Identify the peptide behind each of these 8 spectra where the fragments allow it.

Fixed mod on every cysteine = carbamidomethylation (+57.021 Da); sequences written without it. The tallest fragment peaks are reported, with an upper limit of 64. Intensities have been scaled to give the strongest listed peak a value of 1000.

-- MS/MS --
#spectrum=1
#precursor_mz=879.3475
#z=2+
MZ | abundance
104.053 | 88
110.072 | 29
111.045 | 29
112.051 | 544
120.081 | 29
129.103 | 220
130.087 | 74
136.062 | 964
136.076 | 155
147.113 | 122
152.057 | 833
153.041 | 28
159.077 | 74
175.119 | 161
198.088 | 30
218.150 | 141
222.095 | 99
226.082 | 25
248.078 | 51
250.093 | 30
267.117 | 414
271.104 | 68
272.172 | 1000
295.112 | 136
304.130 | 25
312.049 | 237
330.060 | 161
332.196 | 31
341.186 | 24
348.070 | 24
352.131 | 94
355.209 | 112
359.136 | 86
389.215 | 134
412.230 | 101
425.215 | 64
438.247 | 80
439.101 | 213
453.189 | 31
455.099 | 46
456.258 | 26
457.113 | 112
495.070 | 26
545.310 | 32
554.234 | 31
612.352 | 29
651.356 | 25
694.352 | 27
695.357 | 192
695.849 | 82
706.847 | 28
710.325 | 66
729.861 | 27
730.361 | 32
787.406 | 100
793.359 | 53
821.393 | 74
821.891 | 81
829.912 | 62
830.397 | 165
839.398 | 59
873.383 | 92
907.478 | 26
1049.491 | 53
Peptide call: MYGTGTGAQT[Phospho]GVTT[Phospho]PR (confidence 0.70); else MYGT[Phospho]GTGAQTGVTT[Phospho]PR (confidence 0.15); else MYGTGT[Phospho]GAQTGVTT[Phospho]PR (confidence 0.05)
The site of the modification is ambiguous.
Matched peaks (best match): y1+ +R = 175.119, y2+ +P = 272.172, y4+ +TT[Phospho] = 554.234, y6+ +GV = 710.325, b2+ +MY = 295.112, b3+ +G = 352.131, y3-H3PO4+ = 355.209, y4-H3PO4+ = 456.258, y6-H3PO4+ = 612.352, y7-H3PO4+ = 793.359, a2+ = 267.117, M immonium = 104.053, Y immonium = 136.076

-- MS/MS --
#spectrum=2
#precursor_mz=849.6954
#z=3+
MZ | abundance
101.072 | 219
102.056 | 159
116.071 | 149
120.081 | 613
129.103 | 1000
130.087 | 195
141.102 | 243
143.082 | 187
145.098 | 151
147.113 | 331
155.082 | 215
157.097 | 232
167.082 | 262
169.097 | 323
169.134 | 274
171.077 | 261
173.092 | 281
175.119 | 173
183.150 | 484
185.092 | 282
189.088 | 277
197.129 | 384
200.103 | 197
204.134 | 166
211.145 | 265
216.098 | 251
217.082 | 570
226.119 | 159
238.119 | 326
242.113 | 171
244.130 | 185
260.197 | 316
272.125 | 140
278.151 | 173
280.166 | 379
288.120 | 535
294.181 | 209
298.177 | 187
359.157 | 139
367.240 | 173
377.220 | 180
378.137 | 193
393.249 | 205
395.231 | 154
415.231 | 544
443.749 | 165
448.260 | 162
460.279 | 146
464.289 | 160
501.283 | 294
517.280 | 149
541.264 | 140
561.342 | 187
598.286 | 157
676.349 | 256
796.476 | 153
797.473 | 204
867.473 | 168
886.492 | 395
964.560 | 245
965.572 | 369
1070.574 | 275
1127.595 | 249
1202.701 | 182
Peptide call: KLMAATQEES[Phospho]DEEM[Oxidation]EDAKPNGK (confidence 0.35); else KLMAAT[Phospho]QEESDEEM[Oxidation]EDAKPNGK (confidence 0.20); else none of these (confidence 0.45)
The site of the modification is ambiguous.
Matched peaks (best match): y1+ +K = 147.113, y2+ +G = 204.134, y4+ +PN = 415.231, y1-H2O+ = 129.103, y1-NH3+ = 130.087, Q immonium = 101.072, E immonium = 102.056

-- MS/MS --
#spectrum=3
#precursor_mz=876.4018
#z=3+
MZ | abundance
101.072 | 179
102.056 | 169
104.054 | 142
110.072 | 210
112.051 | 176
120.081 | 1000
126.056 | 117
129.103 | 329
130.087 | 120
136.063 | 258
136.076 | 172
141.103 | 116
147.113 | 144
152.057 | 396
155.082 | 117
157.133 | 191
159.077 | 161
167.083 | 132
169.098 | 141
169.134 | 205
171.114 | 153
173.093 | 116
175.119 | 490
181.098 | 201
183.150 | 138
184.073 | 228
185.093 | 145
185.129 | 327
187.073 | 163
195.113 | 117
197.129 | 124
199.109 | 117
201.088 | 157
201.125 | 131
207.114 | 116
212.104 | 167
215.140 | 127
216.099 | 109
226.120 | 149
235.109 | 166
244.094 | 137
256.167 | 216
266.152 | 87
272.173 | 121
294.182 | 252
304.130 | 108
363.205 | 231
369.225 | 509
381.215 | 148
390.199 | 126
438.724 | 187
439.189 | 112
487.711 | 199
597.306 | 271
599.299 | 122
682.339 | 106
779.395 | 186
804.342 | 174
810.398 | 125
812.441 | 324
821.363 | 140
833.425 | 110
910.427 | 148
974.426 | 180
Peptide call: VM[Oxidation]NNQFAPPVSFSFAPPPM[Oxidation]S[Phospho]PPR (confidence 0.90)
Monoisotopic mass: 2626.1750 Da
Matched peaks: y1+ +R = 175.119, y2+ +P = 272.173, y3+ +P = 369.225, y7++ = 439.189, y8+ +P = 974.426, y8++ = 487.711, b7+ = 821.363, y6-H3PO4+ = 682.339, y7-H3PO4+ = 779.395, y7-H3PO4++ = 390.199, y8-H3PO4++ = 438.724, b7-NH3+ = 804.342, int. APP = 266.152, int. PPV = 294.182, int. APPP = 363.205, int. PPVS = 381.215, Q immonium = 101.072, M immonium = 104.054, F immonium = 120.081

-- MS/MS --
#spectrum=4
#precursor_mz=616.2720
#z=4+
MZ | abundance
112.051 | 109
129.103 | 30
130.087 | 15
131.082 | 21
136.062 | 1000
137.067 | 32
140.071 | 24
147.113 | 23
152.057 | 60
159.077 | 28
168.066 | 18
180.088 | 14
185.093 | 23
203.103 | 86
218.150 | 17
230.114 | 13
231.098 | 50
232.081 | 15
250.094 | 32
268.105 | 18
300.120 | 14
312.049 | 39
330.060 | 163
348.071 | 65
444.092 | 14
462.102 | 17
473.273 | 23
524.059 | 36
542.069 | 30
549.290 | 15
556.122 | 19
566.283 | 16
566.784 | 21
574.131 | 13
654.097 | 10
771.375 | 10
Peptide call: TESAAASGRTS[Phospho]PAPSSGRAS[Phospho]PSAAK (confidence 0.15); else TES[Phospho]AAASGRTSPAPSSGRAS[Phospho]PSAAK (confidence 0.15); else none of these (confidence 0.70)
The site of the modification is ambiguous.
Matched peaks (best match): y1+ +K = 147.113, y2+ +A = 218.150, y5+ +PSA = 473.273, b2+ +TE = 231.098, y1-H2O+ = 129.103, y1-NH3+ = 130.087, y12-H3PO4++ = 549.290, b3-H2O+ = 300.120, a2+ = 203.103

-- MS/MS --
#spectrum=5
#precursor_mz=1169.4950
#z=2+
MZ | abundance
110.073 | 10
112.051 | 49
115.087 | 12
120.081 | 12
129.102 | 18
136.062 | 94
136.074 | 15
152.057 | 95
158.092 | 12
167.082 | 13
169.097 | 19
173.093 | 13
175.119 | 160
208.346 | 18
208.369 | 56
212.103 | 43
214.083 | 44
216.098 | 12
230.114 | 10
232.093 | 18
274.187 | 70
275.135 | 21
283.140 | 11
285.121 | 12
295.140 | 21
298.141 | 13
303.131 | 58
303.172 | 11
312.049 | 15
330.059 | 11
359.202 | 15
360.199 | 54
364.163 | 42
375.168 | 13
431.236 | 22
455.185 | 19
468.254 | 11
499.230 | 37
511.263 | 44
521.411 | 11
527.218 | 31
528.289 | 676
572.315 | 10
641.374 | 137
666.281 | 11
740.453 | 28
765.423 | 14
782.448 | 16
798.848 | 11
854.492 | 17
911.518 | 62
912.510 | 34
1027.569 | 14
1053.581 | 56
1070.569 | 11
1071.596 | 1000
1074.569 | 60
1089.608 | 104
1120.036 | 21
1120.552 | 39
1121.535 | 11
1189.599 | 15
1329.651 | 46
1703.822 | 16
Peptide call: SSGAST[Phospho]PNYGM[Oxidation]DYGNVLPAGQR (confidence 0.75); else SSGAS[Phospho]TPNYGM[Oxidation]DYGNVLPAGQR (confidence 0.15); else SSGASTPNY[Phospho]GM[Oxidation]DYGNVLPAGQR (confidence 0.05)
The site of the modification is ambiguous.
Matched peaks (best match): y1+ +R = 175.119, y3+ +GQ = 360.199, y4+ +A = 431.236, y5+ +P = 528.289, y6+ +L = 641.374, y8+ +NV = 854.492, y10+ +YG = 1074.569, y11+ +D = 1189.599, b3+ +SSG = 232.093, b4+ +A = 303.131, y1-NH3+ = 158.092, y5-NH3+ = 511.263, y13-CH4SO+ = 1329.651, y16-CH4SO+ = 1703.822, b3-H2O+ = 214.083, b4-H2O+ = 285.121, a4+ = 275.135, int. SGA = 216.098, int. PNY = 375.168, Y immonium = 136.074

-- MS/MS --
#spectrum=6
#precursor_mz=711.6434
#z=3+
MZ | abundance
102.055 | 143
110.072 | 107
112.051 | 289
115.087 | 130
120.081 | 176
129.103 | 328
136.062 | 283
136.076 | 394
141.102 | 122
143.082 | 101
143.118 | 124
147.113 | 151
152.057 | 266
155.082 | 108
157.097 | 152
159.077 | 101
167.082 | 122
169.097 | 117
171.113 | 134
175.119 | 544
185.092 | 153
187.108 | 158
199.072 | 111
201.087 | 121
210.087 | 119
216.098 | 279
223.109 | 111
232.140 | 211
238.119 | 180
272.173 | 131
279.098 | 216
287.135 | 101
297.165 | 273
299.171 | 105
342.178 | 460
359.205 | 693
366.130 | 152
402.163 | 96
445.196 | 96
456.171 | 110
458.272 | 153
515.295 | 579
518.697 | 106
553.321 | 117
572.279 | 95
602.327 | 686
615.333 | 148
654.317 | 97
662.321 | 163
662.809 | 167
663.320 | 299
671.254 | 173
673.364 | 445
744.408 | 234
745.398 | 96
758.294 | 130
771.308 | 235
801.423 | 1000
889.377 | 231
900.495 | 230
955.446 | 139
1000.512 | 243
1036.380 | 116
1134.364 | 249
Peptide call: SQADS[Phospho]EASYDVVGAASGVPSR (confidence 0.55); else SQADSEAS[Phospho]YDVVGAASGVPSR (confidence 0.40)
The site of the modification is ambiguous.
Matched peaks (best match): y1+ +R = 175.119, y3+ +PS = 359.205, y4+ +V = 458.272, y5+ +G = 515.295, y6+ +S = 602.327, y7+ +A = 673.364, y8+ +A = 744.408, y9+ +G = 801.423, y10+ +V = 900.495, b2+ +SQ = 216.098, b3+ +A = 287.135, b4+ +D = 402.163, b10+ = 1134.364, y3-NH3+ = 342.178, b2-NH3+ = 199.072, b8-H3PO4+ = 758.294, b10-H3PO4+ = 1036.380, int. AA-CO = 115.087, int. VG-CO = 129.103, int. AA = 143.082, int. VG = 157.097, int. AS = 159.077, int. PS-H2O = 167.082, int. PS = 185.092, int. EA = 201.087, int. YD = 279.098, int. VGAA = 299.171, int. SYD = 366.130, E immonium = 102.055, Y immonium = 136.076

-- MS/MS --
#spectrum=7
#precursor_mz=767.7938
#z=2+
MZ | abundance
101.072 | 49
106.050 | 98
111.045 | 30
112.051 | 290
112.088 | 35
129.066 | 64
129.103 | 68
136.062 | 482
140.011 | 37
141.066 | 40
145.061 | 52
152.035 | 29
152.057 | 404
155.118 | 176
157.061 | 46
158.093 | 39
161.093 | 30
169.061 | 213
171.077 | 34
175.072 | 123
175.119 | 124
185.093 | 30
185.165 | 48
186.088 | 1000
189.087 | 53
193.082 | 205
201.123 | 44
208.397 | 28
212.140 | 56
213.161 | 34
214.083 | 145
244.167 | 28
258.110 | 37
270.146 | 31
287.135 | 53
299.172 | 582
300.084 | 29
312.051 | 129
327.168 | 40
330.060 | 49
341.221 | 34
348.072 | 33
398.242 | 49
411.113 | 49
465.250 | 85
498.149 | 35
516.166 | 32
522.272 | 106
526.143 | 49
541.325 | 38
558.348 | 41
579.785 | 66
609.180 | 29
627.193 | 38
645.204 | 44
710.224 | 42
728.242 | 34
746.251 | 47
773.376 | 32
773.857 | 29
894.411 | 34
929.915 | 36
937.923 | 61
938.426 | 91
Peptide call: GQIVTTES[Phospho]DDDTSS (confidence 0.40); else GQIVTTESDDDT[Phospho]SS (confidence 0.20); else GQIVTT[Phospho]ESDDDTSS (confidence 0.15); else GQIVT[Phospho]TESDDDTSS (confidence 0.10); else none of these (confidence 0.15)
The site of the modification is ambiguous.
Matched peaks (best match): y1+ +S = 106.050, y2+ +S = 193.082, b2+ +GQ = 186.088, b3+ +I = 299.172, b4+ +V = 398.242, y2-H2O+ = 175.072, b2-NH3+ = 169.061, a2+ = 158.093, int. QIV = 341.221, Q immonium = 101.072

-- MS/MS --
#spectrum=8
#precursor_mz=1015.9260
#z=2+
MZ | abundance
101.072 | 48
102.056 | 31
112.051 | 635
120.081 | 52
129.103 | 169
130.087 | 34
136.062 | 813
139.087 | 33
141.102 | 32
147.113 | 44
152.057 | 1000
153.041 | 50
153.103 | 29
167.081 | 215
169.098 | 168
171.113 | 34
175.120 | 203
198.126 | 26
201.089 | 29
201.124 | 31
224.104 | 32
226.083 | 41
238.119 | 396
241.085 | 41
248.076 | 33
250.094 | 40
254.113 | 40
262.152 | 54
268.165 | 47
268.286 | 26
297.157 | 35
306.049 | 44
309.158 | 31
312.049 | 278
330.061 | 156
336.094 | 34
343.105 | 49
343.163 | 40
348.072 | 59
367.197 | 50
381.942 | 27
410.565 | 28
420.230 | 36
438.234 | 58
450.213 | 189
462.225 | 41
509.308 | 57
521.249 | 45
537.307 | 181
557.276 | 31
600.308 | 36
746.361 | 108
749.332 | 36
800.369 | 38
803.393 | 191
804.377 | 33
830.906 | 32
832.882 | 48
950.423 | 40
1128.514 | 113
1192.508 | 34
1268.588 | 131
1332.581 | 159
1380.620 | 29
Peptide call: SIS[Phospho]PAVGM[Oxidation]GGQM[Oxidation]GPQAGMSR (confidence 0.85); else S[Phospho]ISPAVGM[Oxidation]GGQM[Oxidation]GPQAGMSR (confidence 0.15)
The site of the modification is ambiguous.
Monoisotopic mass: 2029.8421 Da
Matched peaks (best match): y1+ +R = 175.120, y2+ +S = 262.152, y4+ +GM = 450.213, y5+ +A = 521.249, y7+ +PQ = 746.361, y8+ +G = 803.393, y9+ +M[Oxidation] = 950.423, y12+ +GGQ = 1192.508, b2+ +SI = 201.124, y14-CH4SO+ = 1332.581, b4-H3PO4+ = 367.197, b5-H3PO4+ = 438.234, b6-H3PO4+ = 537.307, Q immonium = 101.072

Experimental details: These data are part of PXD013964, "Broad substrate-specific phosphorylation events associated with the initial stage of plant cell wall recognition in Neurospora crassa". Sample organism: Neurospora crassa. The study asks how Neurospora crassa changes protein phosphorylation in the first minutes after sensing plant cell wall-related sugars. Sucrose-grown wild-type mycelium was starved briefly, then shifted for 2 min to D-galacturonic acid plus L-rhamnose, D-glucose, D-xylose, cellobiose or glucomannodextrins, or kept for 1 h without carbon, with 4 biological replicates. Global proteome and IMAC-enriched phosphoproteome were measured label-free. Enzymatic digestion was performed using trypsin. For these measurements the instrument was Q Exactive.